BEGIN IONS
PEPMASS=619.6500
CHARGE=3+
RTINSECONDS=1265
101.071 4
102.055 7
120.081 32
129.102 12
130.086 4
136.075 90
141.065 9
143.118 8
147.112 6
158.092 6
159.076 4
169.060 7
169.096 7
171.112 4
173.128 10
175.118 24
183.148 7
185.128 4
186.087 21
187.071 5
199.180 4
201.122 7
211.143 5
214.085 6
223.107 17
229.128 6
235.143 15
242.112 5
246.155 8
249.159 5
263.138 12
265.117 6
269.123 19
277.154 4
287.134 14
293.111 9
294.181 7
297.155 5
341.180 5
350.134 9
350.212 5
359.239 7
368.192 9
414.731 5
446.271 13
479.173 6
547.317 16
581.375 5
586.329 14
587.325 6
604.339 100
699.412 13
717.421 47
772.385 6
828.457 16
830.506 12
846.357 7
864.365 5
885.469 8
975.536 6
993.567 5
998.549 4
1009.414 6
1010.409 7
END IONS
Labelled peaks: immonium E = 102.055 | immonium Y = 136.075 | int GT-18 = 141.065 | int LG-28 = 143.118 | a(2) = 158.092 | int GT = 159.076 | b(2)-17 = 169.060 | int LG = 171.112 | int TV-28 = 173.128 | y(1) = 175.118 | int IA = 185.128 | b(2) = 186.087 | int EG = 187.071 | int TV = 201.122 | y(2)-17 = 229.128 | int VY-28 = 235.143 | y(2) = 246.155 | int YL-28 = 249.159 | int VY = 263.138 | int YE-28 = 265.117 | b(3)-18 = 269.123 | int YL = 277.154 | b(3) = 287.134 | int YE = 293.111 | int YEG = 350.134 | y(7)-18^2+ = 350.212 | y(3) = 359.239 | b(4)-18 = 368.192 | y(4) = 446.271 | int YEGE = 479.173 | y(5) = 547.317 | y(6)-18 = 586.329 | y(6) = 604.339 | y(7)-18 = 699.412 | y(7) = 717.421 | y(8) = 830.506 | b(8)-18 = 846.357 | b(8) = 864.365 | y(9) = 993.567 | b(9)-18 = 1009.414 | b(9)-17 = 1010.409
Match: ANTVYEGEYLLGTSIAR
Confidence: near certain, 99%
Lower-ranked matches: none
Modified residues: none; Formula: C82H129N21O28; Share of listed intensity explained: 76%; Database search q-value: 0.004

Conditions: Digested with trypsin. The instrument in this experiment was Q Exactive HF; ions were fragmented by HCD.